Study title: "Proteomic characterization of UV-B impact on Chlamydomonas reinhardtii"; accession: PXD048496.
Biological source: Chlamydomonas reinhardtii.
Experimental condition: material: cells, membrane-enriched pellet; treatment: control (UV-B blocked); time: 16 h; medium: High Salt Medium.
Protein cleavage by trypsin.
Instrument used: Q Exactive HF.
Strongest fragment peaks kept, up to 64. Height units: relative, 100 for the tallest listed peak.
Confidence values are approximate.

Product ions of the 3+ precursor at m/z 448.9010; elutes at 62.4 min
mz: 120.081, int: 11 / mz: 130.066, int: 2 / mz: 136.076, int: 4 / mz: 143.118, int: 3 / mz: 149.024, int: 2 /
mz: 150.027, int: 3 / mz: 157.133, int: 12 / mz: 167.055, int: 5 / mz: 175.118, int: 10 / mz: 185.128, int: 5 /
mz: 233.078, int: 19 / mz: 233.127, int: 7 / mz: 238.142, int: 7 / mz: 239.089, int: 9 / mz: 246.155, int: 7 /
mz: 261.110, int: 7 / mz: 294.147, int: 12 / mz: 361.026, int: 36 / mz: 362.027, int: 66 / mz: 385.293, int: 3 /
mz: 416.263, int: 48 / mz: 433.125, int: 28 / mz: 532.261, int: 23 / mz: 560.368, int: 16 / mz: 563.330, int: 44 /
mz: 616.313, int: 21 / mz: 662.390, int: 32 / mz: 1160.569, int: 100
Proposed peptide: LAPYSEVFGLAR with a sodium ion in place of a proton (+21.982 Da) (unlocalised)
Estimated confidence: probable
Species: Chlamydomonas reinhardtii
Peak identities:
1160.569,y_10
416.263,y_4
563.330,y_5
662.390,y_6
532.261,y_9++
616.313,y_11++
157.133,a_2
120.081,F immonium
175.118,y_1
246.155,y_2
185.128,b_2
136.076,Y immonium